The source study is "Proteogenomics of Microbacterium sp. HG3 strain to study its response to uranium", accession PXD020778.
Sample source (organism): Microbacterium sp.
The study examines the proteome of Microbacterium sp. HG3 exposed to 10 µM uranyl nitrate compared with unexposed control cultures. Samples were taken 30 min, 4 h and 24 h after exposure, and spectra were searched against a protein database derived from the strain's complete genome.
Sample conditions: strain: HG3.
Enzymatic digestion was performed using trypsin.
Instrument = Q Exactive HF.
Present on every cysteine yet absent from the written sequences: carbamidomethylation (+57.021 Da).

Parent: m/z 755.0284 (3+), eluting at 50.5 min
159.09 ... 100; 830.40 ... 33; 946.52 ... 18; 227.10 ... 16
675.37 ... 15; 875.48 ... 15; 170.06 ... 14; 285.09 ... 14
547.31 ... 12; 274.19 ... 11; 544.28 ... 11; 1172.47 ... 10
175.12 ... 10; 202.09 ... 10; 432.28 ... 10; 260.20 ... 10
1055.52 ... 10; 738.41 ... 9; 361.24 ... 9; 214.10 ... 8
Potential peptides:
- WDDDAVHAAAHQATVGADATLK (90%)
Modified residues: none
Formula: C97H147N29O34
Precursor mass error: -1.4 ppm
Share of listed intensity explained: 54%
Residues the ladder does not order: W1-Q12, T14-V15, G16-A17, L21-K22
Peak annotations:
159.09,W immonium
946.52,y10
675.37,y7
875.48,y9
547.31,y5
432.28,y4
260.20,y2
361.24,y3